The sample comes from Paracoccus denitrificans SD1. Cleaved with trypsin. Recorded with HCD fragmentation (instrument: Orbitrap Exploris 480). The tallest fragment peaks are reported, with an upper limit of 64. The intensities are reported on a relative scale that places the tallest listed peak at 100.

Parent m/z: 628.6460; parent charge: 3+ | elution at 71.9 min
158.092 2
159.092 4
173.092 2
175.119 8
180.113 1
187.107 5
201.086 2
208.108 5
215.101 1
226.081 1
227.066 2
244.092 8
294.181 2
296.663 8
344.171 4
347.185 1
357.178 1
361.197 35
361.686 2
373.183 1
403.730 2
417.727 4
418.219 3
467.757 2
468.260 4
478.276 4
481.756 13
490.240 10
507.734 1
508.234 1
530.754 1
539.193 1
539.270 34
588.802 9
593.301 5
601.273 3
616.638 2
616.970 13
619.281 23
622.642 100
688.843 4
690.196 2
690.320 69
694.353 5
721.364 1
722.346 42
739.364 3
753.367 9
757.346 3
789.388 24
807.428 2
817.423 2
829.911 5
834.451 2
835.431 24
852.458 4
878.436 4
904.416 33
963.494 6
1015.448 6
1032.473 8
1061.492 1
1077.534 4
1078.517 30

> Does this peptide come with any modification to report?
None to report.

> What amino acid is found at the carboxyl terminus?
It is arginine (R).

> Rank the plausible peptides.
QPIRDELQDVAEEWR, secure, 99%

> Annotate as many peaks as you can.
158.092 = y1-NH3, 159.092 = Imm-W, 173.092 = AE-CO internal, 175.119 = y1, 187.107 = DV-CO internal, 201.086 = AE internal, 208.108 = b2-H2O, 215.101 = DV internal, 244.092 = QD internal, 296.663 = b5-H2O^2, 344.171 = y2-NH3, 357.178 = LQD internal, 361.197 = y2, 417.727 = b7-H2O^2, 418.219 = b7-NH3^2, 478.276 = b4-NH3, 481.756 = b8-H2O^2, 490.240 = y3, 507.734 = y8-H2O^2, 508.234 = y8-H2O^2 isotope, 539.270 = b9-H2O^2, 588.802 = b10-H2O^2, 593.301 = b5-NH3, 601.273 = y4-H2O, 619.281 = y4, 622.642 = p-H2O^3, 688.843 = b12-H2O^2, 690.320 = y5, 721.364 = b6-H2O, 722.346 = b6-NH3, 753.367 = b13-H2O^2, 789.388 = y6, 829.911 = y13^2, 834.451 = b7-H2O, 835.431 = b7-NH3, 852.458 = b7, 878.436 = y14^2, 904.416 = y7, 963.494 = b8-NH3, 1015.448 = y8-NH3, 1032.473 = y8, 1077.534 = b9-H2O, 1078.517 = b9-NH3

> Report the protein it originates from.
Elongation factor G (fusA, A1B023), residues 211 to 225.

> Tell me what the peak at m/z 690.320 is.
It is y5 at m/z 690.320: the last 5 residues (AEEWR), charge 1+.